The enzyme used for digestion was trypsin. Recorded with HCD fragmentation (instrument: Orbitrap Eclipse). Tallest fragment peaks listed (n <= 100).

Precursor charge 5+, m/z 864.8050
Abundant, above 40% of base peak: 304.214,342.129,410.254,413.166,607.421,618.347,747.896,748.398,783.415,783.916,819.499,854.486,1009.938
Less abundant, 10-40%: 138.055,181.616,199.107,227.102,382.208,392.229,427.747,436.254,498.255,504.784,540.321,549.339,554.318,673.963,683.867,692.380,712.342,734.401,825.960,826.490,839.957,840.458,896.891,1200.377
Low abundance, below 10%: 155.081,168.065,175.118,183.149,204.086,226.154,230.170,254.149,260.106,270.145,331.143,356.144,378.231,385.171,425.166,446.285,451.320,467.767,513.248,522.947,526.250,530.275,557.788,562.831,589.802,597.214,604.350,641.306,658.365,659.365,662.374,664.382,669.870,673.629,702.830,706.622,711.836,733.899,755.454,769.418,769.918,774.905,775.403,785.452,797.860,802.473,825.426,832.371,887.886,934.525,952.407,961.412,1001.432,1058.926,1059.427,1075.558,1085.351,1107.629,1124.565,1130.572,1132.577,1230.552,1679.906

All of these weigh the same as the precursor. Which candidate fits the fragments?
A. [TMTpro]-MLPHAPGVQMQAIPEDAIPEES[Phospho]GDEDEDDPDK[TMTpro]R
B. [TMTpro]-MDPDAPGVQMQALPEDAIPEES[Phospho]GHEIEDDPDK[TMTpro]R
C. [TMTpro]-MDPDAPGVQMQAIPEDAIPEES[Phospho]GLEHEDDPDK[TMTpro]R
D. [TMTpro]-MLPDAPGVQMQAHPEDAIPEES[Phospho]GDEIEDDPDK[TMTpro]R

[TMTpro]-MLPHAPGVQMQAIPEDAIPEES[Phospho]GDEDEDDPDK[TMTpro]R, option A.

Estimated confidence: near certain
Marked peaks:
PG internal: 155.081
y1+: 175.118
PE-CO internal: 199.107
PE internal: 227.102
PGV internal: 254.149
QM internal: 260.106
y2++: 304.214
MQA internal: 331.143
PED internal: 342.129
PEE internal: 356.144
PGVQ internal: 382.208
b4++: 392.229
y4++: 410.254
PEDA internal: 413.166
b5++: 427.747
b1+: 436.254
y5++: 467.767
b7++: 504.784
PGVQM internal: 513.248
PEDAI internal: 526.250
b2+: 549.339
b8++: 554.318
y7++: 589.802
y2+: 607.421
b9++: 618.347
PGVQMQ internal: 641.306
b10++: 683.867
y9-H2O++: 702.830
y9++: 711.836
b11++: 747.896
b11++ isotope: 748.398
b12-NH3++: 774.905
b12-NH3++ isotope: 775.403
b12++: 783.415
b12++ isotope: 783.916
y11++: 797.860
y4-NH3+: 802.473
y4+: 819.499
a5+: 826.490
y12-H3PO4++: 832.371
b13++: 839.957
b13++ isotope: 840.458
b5+: 854.486
y13-H3PO4++: 896.891
y5+: 934.525
y14-H3PO4++: 961.412
y15-H3PO4++: 1009.938
y15++: 1058.926
y15++ isotope: 1059.427
b8+: 1107.629